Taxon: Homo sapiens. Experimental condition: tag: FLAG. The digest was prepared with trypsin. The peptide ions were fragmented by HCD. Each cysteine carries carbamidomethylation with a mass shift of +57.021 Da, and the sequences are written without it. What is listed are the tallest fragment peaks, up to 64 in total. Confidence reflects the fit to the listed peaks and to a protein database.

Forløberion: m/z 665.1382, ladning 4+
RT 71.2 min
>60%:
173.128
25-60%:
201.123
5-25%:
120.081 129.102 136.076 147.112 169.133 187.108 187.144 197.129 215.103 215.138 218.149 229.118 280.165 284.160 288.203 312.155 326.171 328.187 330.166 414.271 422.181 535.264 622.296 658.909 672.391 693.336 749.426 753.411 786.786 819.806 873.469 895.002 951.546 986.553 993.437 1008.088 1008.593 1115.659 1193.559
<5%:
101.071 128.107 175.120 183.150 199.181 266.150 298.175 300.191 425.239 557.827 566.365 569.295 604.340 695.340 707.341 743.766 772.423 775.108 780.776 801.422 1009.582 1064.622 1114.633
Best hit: SIVETILIYKHFVKLTTEQPVAK 99%
Modified residues: none | Chemical formula: C125H205N29O34 | Error: +1.2 ppm | Share of listed intensity explained: 67% | Bonds covered: 15 of 22 | Organism: Homo sapiens | Neutral mass: 2656.524 Da | Stretches of unproven order: S1-I2, Y9-K10, H11-V13, T17-Q19, P20-V21
Ion assignments:
ion	m/z
immonium Q	101.071
immonium F	120.081
y_1-18	129.102
immonium Y	136.076
y_1	147.112
internal-PV-28	169.133
a_2	173.128
internal-TI-28	187.144
internal-PV	197.129
b_2	201.123
internal-TI	215.138
y_2	218.149
internal-VE	229.118
b_3	300.191
internal-VET-18	312.155
internal-VET	330.166
y_4	414.271
y_10^2+	557.827
y_17^3+	672.391
y_19^3+	743.766
y_13^2+	749.426
y_7	772.423
y_20^3+	786.786
y_21^3+	819.806
y_8	873.469
y_15^2+	895.002
y_16^2+	951.546
y_9	986.553
y_17^2+	1008.088
y_17^2+ isotope	1008.593
y_18^2+	1064.622
y_10	1114.633